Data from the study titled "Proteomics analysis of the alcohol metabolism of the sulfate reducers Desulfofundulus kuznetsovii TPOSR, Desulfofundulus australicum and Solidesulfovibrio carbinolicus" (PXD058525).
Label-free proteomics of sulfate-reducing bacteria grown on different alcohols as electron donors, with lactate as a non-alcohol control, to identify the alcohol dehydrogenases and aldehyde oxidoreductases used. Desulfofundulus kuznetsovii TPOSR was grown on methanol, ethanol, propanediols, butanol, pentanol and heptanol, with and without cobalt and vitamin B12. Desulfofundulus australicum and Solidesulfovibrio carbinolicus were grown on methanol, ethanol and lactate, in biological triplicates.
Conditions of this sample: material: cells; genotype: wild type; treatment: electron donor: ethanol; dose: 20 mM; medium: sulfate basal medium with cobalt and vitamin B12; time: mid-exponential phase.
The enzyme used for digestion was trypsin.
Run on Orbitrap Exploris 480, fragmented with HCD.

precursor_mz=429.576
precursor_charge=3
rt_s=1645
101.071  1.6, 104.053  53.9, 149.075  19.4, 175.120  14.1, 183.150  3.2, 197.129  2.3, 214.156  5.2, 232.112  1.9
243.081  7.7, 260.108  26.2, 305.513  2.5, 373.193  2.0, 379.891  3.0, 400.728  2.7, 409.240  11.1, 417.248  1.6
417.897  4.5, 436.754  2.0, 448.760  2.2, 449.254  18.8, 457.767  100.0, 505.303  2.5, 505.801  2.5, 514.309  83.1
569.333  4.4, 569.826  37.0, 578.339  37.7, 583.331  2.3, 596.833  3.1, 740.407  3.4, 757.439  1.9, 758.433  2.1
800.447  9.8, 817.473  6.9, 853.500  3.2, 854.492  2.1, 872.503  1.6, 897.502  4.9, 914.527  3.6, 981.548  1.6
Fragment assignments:
y1	175.12
y3	417.25
y6	817.47
y6++	409.24
y7	914.53
y7++	457.77
y7+++	305.51
y8++	514.31
y9++	578.34
b2	260.11
b3	373.19
y6-NH3	800.45
y6-NH3++	400.73
y7-NH3	897.50
y7-H2O++	448.76
y7-NH3++	449.25
y8-H2O++	505.30
y8-NH3++	505.80
y9-H2O++	569.33
y9-NH3++	569.83
b2-NH3	243.08
a2	232.11
imm Q	101.07
imm M	104.05
Best hit: MQLPPFRLER (almost certain)
Formula: C58H95N17O14S
Theoretical neutral mass: 1285.6965 Da
Matched intensity: 88%
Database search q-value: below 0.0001
From protein: Aminotransferase (C3Y92_06710, A0A4V0YQN7)
Protein positions: 1-10
Measured neutral mass: 1285.706 Da
Order not fixed by the main ion series: P5-R7, L8-E9